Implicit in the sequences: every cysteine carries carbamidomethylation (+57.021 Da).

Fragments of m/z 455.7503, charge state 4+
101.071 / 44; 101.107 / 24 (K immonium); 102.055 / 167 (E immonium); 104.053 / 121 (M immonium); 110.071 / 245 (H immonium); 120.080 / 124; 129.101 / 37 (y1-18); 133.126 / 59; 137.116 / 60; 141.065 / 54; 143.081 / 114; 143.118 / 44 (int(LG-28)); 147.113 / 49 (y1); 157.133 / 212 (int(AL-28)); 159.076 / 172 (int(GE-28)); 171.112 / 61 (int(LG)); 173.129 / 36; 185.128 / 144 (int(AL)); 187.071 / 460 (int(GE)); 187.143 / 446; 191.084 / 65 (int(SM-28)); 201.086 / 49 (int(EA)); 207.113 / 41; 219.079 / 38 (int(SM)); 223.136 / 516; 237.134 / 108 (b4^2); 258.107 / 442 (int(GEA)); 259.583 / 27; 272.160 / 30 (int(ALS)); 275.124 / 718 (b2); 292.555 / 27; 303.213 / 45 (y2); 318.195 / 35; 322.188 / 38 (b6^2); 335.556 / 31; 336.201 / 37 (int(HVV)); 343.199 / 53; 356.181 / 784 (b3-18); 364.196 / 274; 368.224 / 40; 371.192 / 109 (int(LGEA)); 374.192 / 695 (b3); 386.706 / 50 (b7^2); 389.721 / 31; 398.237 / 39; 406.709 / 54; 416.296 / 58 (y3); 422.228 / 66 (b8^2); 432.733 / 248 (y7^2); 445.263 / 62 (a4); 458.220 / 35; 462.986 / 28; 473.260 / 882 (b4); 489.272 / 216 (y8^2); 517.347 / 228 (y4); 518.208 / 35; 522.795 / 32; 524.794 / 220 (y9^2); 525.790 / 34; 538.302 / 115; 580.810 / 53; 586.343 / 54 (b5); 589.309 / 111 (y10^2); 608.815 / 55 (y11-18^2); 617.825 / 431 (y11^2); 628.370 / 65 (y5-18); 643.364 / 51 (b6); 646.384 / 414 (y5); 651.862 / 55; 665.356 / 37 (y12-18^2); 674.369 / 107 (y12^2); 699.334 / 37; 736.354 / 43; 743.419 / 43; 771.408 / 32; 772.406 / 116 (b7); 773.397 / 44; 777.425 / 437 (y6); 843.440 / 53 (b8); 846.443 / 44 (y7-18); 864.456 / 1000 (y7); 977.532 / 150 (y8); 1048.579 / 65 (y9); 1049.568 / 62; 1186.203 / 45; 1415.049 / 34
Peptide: HHVVLGEALSMETLRK 0.99
Monoisotopic mass: 1818.9774 Da
Mass error: -2.9 ppm
Intensity explained: 78%
Bonds covered: 14 of 15
Source protein: Stabilin-1 (STAB1, Q9NY15)
Position in protein: 1189-1204
Protein's organism: Homo sapiens
Observed mass: 1818.972 Da
Order taken from the database: none

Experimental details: The material is from Homo sapiens. Protease for the digest: trypsin. The data were collected using HCD fragmentation.